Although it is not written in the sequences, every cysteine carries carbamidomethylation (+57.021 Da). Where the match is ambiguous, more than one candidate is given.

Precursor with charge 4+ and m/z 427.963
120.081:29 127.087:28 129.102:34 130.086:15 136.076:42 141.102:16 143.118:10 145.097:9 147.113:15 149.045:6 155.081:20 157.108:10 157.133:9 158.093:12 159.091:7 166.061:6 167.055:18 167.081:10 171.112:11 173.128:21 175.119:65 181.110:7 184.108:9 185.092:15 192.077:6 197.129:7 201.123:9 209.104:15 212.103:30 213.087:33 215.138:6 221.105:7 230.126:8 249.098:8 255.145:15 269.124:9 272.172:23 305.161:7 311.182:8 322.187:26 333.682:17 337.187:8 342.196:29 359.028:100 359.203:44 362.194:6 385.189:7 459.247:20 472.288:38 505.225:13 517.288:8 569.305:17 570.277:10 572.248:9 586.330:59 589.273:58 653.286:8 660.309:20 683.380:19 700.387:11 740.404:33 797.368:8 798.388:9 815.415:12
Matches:
#1 RPGYDAHPDLQHFR: secure
Modifications: none
Formula: C76H109N25O21
Calculated monoisotopic mass: 1707.8230 Da
Share of listed intensity explained: 31%
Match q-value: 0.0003
Observed mass: 1707.823 Da
Peak identities:
- y1, 175.119
- y2, 322.187
- y3, 459.247
- y3 2+, 230.126
- y5, 700.387
- y6, 815.415
- b3, 311.182
- b5, 589.273
- b6, 660.309
- b7, 797.368
- b9 2+, 505.225
- y1-H2O, 157.108
- y1-NH3, 158.093
- y2-NH3, 305.161
- y4-NH3, 570.277
- y6-NH3, 798.388
- b5-NH3, 572.248
- Imm-F, 120.081
- Imm-Y, 136.076

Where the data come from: Cleavage enzyme: trypsin. Fragment ions were generated by HCD.